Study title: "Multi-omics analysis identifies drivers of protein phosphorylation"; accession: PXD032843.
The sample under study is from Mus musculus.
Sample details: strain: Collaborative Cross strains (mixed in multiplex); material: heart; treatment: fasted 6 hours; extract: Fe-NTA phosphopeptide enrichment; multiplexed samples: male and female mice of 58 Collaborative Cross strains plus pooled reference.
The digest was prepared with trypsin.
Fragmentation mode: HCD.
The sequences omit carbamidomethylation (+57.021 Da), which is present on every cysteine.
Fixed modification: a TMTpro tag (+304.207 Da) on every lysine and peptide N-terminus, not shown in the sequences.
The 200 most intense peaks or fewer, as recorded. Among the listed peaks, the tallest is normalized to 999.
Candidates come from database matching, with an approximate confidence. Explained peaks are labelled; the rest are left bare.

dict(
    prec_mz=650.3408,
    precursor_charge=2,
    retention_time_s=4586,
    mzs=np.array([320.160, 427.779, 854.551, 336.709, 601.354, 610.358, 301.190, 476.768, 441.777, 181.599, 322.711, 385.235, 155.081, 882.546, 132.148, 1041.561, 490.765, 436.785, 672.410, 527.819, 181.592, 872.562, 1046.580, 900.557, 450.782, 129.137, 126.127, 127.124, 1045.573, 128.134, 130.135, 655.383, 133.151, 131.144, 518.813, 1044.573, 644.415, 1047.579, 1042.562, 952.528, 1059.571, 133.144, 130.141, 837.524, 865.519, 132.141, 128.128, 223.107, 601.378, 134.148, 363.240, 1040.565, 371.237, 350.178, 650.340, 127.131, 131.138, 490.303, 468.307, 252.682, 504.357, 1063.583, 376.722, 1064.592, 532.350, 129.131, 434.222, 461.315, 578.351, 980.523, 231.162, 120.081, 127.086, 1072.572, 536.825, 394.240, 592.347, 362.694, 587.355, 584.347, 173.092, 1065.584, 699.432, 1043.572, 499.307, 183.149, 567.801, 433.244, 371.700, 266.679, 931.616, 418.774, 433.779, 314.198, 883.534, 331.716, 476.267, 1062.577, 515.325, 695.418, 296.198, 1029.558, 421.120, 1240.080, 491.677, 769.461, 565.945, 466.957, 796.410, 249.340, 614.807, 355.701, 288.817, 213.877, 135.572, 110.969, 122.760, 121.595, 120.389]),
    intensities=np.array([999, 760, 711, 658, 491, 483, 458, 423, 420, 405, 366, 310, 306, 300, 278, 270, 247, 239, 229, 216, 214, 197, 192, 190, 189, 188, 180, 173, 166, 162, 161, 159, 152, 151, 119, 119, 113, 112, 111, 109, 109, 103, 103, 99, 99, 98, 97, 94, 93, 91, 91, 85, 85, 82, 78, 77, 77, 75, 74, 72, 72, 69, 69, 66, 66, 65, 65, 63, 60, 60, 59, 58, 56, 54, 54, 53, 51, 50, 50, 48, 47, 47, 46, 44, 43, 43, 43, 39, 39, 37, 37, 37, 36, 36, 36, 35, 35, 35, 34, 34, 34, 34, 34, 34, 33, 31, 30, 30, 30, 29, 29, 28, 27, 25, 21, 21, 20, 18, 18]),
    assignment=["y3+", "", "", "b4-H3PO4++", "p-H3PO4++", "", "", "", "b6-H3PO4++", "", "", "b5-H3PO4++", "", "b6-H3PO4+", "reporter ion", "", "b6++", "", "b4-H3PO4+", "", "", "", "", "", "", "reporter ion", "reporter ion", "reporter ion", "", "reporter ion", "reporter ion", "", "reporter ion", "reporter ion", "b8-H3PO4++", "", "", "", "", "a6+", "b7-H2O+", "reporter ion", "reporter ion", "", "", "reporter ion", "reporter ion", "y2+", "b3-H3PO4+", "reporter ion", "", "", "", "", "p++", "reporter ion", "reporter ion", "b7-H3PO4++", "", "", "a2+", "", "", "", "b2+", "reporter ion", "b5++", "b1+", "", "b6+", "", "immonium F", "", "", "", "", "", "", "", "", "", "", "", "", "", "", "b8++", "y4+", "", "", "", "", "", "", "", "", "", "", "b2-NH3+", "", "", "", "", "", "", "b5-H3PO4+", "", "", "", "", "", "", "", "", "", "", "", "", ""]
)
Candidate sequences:
#1 RAS(+79.97)APLPGF (firm, 99%)
Molecular formula: C50[13C]7H92N13[15N]2O17P
Monoisotopic mass: 1298.6709 Da
Matched intensity: 44%
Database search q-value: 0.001
Protein match: Heat shock protein beta-6 (Hspb6, Q5EBG6)
Protein positions: 14-22
Species: Mus musculus
Measured neutral mass: 1298.667 Da
Cleavage: one end was not made by the enzyme